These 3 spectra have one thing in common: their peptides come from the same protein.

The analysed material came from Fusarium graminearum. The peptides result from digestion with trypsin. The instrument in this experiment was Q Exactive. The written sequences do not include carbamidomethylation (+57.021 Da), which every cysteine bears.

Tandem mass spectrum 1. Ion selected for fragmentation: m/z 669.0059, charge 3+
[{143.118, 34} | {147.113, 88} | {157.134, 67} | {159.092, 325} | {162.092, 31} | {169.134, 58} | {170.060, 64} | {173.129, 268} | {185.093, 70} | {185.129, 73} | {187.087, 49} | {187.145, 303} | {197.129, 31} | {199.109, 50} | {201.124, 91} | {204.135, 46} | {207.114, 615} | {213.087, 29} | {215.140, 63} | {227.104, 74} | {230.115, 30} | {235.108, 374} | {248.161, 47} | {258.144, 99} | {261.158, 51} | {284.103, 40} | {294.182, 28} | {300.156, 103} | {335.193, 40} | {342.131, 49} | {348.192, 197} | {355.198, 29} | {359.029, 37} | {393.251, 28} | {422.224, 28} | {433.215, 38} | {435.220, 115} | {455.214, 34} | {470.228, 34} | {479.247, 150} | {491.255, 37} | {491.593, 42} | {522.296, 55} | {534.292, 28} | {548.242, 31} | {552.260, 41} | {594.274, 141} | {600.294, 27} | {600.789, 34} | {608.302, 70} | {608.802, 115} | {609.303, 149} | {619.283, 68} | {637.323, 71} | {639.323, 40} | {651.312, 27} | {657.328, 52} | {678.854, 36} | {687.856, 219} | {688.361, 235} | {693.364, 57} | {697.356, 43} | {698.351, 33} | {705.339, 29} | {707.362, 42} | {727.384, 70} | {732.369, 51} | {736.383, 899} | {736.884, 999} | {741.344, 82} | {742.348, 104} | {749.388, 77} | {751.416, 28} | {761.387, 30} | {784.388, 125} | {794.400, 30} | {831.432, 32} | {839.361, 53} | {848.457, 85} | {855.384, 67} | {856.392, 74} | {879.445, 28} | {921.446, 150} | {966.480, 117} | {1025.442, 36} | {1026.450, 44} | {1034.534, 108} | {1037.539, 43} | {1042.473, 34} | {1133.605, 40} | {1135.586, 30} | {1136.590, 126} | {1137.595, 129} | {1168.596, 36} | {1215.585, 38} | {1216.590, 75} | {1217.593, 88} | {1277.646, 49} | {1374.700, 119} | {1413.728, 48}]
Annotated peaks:
147.113  y1 +K
204.135  y2 +G
261.158  y3 +G
435.220  y5 +SS
534.292  y6 +V
697.356  y7 +Y
784.388  y8 +S
921.446  y9 +H
1034.534  y10 +L
1133.605  y11 +V
1277.646  y13 +GS
639.323  y13²⁺
1374.700  y14 +P
687.856  y14²⁺
736.383  y15²⁺ +P
235.108  b2 +SF
348.192  b3 +L
678.854  y14-H2O²⁺
727.384  y15-H2O²⁺
207.114  a2
300.156  internal-LAD
688.361  y14²⁺ iso1
736.884  y15²⁺ iso1
Suggested sequence: SFLADPPGSVLHSYVSSGGK
Certainty: firm

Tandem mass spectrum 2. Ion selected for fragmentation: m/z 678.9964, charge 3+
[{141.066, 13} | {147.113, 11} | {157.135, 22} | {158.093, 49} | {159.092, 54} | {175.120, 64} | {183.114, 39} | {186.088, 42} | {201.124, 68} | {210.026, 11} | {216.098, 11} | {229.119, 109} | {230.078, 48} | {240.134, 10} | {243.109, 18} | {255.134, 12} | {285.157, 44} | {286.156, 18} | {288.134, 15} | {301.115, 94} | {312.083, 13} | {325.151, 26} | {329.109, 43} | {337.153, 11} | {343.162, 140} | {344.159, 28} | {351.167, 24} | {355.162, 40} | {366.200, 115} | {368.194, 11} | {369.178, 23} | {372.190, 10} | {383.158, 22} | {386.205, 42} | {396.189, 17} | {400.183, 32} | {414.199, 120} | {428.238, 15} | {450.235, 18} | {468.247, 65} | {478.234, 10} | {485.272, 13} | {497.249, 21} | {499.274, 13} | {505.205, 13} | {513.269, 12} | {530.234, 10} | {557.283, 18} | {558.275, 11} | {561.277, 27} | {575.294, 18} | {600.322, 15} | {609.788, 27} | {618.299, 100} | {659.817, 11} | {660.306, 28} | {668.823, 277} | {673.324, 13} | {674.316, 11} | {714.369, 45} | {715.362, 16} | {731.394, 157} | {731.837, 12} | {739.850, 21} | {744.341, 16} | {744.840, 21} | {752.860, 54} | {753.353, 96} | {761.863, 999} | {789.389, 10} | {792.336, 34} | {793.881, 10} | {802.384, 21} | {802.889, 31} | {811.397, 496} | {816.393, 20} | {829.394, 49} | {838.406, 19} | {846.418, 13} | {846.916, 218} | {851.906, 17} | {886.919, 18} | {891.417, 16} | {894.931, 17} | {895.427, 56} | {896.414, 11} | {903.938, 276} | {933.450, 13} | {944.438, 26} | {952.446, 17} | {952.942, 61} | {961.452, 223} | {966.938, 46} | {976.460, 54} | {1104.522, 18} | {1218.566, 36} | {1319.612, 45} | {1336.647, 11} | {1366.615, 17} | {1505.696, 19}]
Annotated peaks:
175.120  y1 +R
731.394  y6
366.200  y6²⁺
846.418  y7 +D
497.249  y8²⁺ +F
561.277  y9²⁺ +Q
618.299  y10²⁺ +N
1336.647  y11 +T
668.823  y11²⁺
761.863  y12²⁺ +W
811.397  y13²⁺ +V
846.916  y14²⁺ +A
903.938  y15²⁺ +N
961.452  y16²⁺ +D
229.119  b2 +LD
343.162  b3 +N
414.199  b4 +A
513.269  b5 +V
158.093  y1-NH3
428.238  y3-NH3
499.274  y4-NH3
600.322  y5-NH3
714.369  y6-NH3
829.394  y7-NH3
976.460  y8-NH3
1104.522  y9-NH3
1218.566  y10-NH3
609.788  y10-NH3²⁺
1319.612  y11-NH3
659.817  y11-H2O²⁺
660.306  y11-NH3²⁺
1505.696  y12-NH3
752.860  y12-H2O²⁺
753.353  y12-NH3²⁺
802.889  y13-NH3²⁺
838.406  y14-NH3²⁺
894.931  y15-H2O²⁺
895.427  y15-NH3²⁺
952.446  y16-H2O²⁺
952.942  y16-NH3²⁺
325.151  b3-H2O
396.189  b4-H2O
201.124  a2
386.205  a4
485.272  a5
673.324  prec-NH3³⁺
186.088  internal-NA
216.098  internal-TN
230.078  internal-DN
243.109  internal-NQ
285.157  internal-NAV
286.156  internal-VW
288.134  internal-WT
301.115  internal-DNA
344.159  internal-TNQ
400.183  internal-DNAV
505.205  internal-NQFD
530.234  internal-WTNQ
159.092  immonium W
Suggested sequence: LDNAVWTNQFDNTANRR
Certainty: firm

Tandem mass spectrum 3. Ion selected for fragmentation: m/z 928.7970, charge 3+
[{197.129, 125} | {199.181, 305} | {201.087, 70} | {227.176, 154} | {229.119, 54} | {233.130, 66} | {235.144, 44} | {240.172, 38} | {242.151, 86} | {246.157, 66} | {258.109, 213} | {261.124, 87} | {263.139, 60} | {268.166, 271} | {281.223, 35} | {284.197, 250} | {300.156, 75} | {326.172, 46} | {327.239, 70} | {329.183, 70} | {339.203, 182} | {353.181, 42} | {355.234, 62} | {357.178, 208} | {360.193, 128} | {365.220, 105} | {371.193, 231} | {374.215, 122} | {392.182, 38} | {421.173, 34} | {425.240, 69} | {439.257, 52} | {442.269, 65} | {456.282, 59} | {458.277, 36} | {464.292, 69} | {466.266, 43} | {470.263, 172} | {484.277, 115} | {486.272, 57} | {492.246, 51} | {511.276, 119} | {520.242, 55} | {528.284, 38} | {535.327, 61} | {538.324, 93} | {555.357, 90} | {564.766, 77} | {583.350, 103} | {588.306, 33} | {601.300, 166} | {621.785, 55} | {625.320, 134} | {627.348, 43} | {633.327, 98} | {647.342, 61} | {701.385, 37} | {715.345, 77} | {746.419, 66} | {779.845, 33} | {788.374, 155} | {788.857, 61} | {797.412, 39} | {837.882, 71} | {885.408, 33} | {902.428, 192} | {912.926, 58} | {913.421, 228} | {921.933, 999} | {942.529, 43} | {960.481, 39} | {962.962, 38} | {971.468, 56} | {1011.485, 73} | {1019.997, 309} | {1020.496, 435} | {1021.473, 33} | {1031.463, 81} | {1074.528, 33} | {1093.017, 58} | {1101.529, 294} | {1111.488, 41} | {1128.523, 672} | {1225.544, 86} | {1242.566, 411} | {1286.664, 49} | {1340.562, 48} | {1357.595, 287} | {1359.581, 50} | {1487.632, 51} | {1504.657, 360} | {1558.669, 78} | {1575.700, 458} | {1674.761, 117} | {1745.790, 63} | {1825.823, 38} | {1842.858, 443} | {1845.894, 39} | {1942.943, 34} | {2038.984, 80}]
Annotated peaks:
246.157  y2 +AR
374.215  y3 +Q
511.276  y4 +H
625.320  y5 +N
788.374  y6 +Y
902.428  y7 +N
1031.463  y8 +E
1128.523  y9 +P
564.766  y9²⁺
1242.566  y10 +N
621.785  y10²⁺
1357.595  y11 +D
1504.657  y12 +F
1575.700  y13 +A
1674.761  y14 +V
837.882  y14²⁺
1745.790  y15 +A
1842.858  y16 +P
921.933  y16²⁺
971.468  y17²⁺ +V
2038.984  y18 +P
1019.997  y18²⁺
1101.529  y19²⁺ +Y
227.176  b2 +LL
284.197  b3 +G
355.234  b4 +A
484.277  b5 +E
583.350  b6 +V
746.419  b7 +Y
942.529  b9 +PV
885.408  y7-NH3
1111.488  y9-NH3
1225.544  y10-NH3
1340.562  y11-NH3
1487.632  y12-NH3
1558.669  y13-NH3
779.845  y13-NH3²⁺
1825.823  y16-NH3
912.926  y16-H2O²⁺
913.421  y16-NH3²⁺
962.962  y17-NH3²⁺
1011.485  y18-NH3²⁺
1093.017  y19-NH3²⁺
466.266  b5-H2O
199.181  a2
327.239  a4
456.282  a5
197.129  internal-PV
201.087  internal-AE
229.119  internal-EV
233.130  internal-YP-CO
235.144  internal-VY-CO
242.151  internal-LGA
258.109  internal-GAE
261.124  internal-YP
263.139  internal-VY
268.166  internal-VPA
300.156  internal-AEV
339.203  internal-PAVA
357.178  internal-GAEV
360.193  internal-VYP
365.220  internal-PVPA
371.193  internal-LGAE
392.182  internal-EVY
486.272  internal-PAVAF
535.327  internal-PVPAVA
601.300  internal-PAVAFD
1020.496  y18²⁺ iso1
Suggested sequence: LLGAEVYPVPAVAFDNPENYNHQAR
Certainty: firm

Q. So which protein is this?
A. Cysteine synthase 1 (FUG_LOCUS122076, A0A4U9F8A5, Gibberella zeae).

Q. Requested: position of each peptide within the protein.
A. LLGAEVYPVPAVAFDNPENYNHQAR (138-162), LDNAVWTNQFDNTANRR (168-184), SFLADPPGSVLHSYVSSGGK (232-251).

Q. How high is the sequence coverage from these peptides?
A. Sequence coverage is 17% (62 of 371 residues).